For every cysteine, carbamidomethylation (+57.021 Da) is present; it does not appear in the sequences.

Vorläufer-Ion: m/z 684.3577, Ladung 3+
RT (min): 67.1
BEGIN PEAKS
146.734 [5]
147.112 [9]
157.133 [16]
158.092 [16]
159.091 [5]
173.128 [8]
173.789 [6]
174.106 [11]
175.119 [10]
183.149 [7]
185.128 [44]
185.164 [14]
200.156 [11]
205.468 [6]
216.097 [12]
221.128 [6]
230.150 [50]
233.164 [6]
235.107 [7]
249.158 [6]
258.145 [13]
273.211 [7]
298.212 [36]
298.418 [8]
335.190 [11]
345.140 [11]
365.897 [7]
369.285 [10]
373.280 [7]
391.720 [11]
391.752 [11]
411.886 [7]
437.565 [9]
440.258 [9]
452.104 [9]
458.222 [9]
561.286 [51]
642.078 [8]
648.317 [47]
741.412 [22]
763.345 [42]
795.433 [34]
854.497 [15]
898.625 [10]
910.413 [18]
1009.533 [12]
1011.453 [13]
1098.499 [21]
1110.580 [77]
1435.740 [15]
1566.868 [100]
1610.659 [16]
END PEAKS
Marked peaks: 561.29 is y5, 648.32 is y6, 185.13 is b2, 763.35 is y7, 298.21 is b3, 741.41 is b8, 1098.50 is y10, 910.41 is y8, 157.13 is a2, 854.50 is b9, 1011.45 is y9, 258.15 is VTG internal, 216.10 is TGG internal, 345.14 is TGGE internal, 335.19 is y3, 147.11 is y1
First choice: LALVTGGEIVSTFDSPETSK
Chance of being right: 0.99
Modified residues: none | Precursor mass error: +2.1 ppm | Bonds covered: 12 of 19 | Source protein: T-complex protein 1 subunit beta (G4VQK1) | Protein's organism: Schistosoma mansoni | Measured neutral mass: 2050.051 Da | Residues the ladder does not order: L1-A2, V4-E8, P16-E17, T18-S19

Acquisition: organism=Schistosoma mansoni. Sample details: material: esophageal fragment of adult worm; time: adult, 45 days after mouse infection. Proteins were digested with trypsin. These spectra were measured on Q Exactive HF.